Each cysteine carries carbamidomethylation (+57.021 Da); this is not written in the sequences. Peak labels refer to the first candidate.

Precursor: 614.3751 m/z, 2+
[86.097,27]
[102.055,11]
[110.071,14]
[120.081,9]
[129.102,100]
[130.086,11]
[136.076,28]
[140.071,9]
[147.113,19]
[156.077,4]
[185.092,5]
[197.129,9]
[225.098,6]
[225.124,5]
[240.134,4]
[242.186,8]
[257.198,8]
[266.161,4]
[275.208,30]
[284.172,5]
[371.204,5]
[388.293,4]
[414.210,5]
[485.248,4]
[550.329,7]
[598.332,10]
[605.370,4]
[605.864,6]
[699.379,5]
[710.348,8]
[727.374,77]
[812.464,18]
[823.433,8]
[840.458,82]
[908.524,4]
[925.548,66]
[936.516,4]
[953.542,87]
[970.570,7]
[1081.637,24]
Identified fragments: no assignments
Match: none found

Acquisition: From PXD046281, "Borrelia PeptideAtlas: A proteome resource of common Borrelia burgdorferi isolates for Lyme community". The sample material stems from Borreliella burgdorferi. Sample details: run type: fraction series; strain: B31-5A4; extract: total proteome, high pH reversed-phase fractionation; fraction: fraction 7.